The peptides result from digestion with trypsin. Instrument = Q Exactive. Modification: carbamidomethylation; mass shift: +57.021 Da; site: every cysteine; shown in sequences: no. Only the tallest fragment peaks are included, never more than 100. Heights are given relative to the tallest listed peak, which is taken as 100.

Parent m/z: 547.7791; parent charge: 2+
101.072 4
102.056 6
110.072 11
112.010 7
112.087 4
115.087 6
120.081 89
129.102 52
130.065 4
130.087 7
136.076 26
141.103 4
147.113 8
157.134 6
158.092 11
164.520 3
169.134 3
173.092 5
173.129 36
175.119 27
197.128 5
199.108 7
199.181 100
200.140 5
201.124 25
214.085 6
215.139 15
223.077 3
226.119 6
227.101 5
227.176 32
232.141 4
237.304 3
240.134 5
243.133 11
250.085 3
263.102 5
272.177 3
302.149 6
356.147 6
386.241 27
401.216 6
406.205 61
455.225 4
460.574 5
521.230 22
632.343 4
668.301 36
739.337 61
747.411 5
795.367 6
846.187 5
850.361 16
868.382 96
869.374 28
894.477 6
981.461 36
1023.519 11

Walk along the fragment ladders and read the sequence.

The precursor, m/z 547.7791 with charge state 2+, has neutral mass 1093.544 Da.

y ladder (C-terminus first), start = water + proton (19.018):
y1 175.119: +156.101 = R
y2 232.141: +57.022 = G
y4 406.205: +174.064 = a mass that would fit S + S
y5 521.230: +115.025 = D
y6 668.301: +147.071 = F
y7 739.337: +71.036 = A
y8 868.382: +129.045 = E
y9 981.461: +113.079 = L/I
How far from the last y ion to MH+? 113.09 = L/I

Reading, N- to C-terminus: LLEAFD[174.064]GR (unresolved stretches are given as masses). L is written for L/I.

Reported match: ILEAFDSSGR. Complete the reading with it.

SS accounts for the 174.064 gap (calc. 174.064).
Calculated mass 1093.540 Da; observed 1093.544 Da.

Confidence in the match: almost certain
Fragment ions:
- 102.06: imm. E
- 112.09: imm. R-NH3
- 120.08: imm. F
- 158.09: y1-NH3
- 175.12: y1
- 199.18: a2
- 215.14: int LE-CO
- 227.18: b2
- 232.14: y2
- 243.13: int LE
- 263.10: int FD
- 302.15: y3-NH3
- 406.21: y4
- 521.23: y5
- 668.30: y6
- 739.34: y7
- 868.38: y8
- 981.46: y9